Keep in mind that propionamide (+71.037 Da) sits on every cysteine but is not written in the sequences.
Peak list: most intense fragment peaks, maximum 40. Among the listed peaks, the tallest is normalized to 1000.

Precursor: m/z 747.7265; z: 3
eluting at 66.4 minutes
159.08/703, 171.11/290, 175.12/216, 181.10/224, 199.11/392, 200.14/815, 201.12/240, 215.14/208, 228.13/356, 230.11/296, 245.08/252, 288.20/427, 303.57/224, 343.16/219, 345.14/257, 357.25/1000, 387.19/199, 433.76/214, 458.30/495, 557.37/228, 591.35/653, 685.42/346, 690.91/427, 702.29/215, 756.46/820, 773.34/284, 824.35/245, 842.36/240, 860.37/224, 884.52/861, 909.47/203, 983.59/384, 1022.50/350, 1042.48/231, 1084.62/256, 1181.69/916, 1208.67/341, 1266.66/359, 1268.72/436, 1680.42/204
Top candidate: SAADELN(+0.98)ASLSPTVQAQVTPIK - very likely
Modifications: deamidation on N7; Theoretical neutral mass: 2240.1536 Da; Precursor mass error: +1.8 ppm; Matched intensity: 78%; Protein match: Peroxisomal trans-2-enoyl-CoA reductase (PECR, A0AAA9TJG9); Residues: 59-80; Taxon: Bos taurus; Measured neutral mass: 2240.158 Da; Residues whose order the peaks leave open: S1-A2, E5-N7, P20-K22
Peak annotations: 357.25 (y3), 458.30 (y4), 557.37 (y5), 685.42 (y6), 756.46 (y7), 884.52 (y8), 983.59 (y9), 1084.62 (y10), 1181.69 (y11), 591.35 (y11++), 1268.72 (y12), 159.08 (b2), 230.11 (b3), 345.14 (b4), 702.29 (b7), 773.34 (b8), 860.37 (b9), 433.76 (y8-H2O++), 842.36 (b9-H2O), 1042.48 (b11-H2O), 171.11 (internal-PT-CO), 181.10 (internal-PT-H2O), 199.11 (internal-PT), 200.14 (internal-VQ-CO), 201.12 (internal-SL), 228.13 (internal-VQ), 245.08 (internal-DE), 387.19 (internal-LN(+0.98)AS)

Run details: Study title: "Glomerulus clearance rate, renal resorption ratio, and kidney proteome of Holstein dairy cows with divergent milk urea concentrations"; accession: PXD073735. The sample comes from Bos taurus. Experimental condition: strain: German Holstein; material: kidney cortex and medulla; medium: total mixed ration, 15% crude protein. Digestion: trypsin. Instrument | Q Exactive HF.